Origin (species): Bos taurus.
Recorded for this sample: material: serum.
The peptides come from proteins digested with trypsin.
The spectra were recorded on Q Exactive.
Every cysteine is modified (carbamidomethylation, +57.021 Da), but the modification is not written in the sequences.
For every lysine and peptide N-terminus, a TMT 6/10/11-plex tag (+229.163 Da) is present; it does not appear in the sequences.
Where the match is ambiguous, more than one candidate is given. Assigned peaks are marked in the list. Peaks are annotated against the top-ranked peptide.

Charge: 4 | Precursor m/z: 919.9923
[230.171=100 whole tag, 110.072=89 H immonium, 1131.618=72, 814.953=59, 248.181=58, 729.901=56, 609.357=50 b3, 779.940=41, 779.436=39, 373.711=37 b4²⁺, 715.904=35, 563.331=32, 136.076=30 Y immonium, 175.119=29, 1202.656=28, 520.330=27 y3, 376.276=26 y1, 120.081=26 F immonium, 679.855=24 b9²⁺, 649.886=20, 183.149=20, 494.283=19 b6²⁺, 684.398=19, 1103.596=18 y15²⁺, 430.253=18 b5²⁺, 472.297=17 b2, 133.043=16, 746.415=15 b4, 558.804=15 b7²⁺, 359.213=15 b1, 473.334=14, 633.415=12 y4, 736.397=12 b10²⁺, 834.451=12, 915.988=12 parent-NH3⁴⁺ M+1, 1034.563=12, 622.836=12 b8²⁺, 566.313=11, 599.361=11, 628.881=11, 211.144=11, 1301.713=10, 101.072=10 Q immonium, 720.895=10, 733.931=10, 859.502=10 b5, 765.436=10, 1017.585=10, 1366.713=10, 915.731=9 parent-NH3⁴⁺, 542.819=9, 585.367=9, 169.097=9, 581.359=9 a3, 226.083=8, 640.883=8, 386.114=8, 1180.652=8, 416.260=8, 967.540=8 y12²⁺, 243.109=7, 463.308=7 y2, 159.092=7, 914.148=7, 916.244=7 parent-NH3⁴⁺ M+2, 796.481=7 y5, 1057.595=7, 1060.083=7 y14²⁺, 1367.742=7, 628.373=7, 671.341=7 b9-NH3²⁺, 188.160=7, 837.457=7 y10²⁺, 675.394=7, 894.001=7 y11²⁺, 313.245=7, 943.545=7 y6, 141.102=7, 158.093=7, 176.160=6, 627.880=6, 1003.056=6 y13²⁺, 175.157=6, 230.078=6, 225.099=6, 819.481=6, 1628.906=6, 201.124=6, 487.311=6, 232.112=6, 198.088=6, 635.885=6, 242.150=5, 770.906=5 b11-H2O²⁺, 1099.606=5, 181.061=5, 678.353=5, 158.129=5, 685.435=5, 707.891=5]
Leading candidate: ELHHLQEQNLSNAFLDKEEFYIGSK
Assignment confidence: 99%
PTMs: only the fixed ones; Elemental formula: C158[13C]12H261N38[15N]3O49; Calculated monoisotopic mass: 3675.9505 Da; Error: -2.8 ppm; Share of listed intensity explained: 43%; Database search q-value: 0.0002; Precursor neutral mass: 3675.940 Da
Probably mixed in: VLRPGSSASLTCVAPLSGVDFQLR/3 at m/z 920.51, with y1 175.12, y3 416.26, y4 563.33, y5 678.35, y7 834.45, y9 1034.56, y10 1131.62, y11 1202.66, b14 1628.91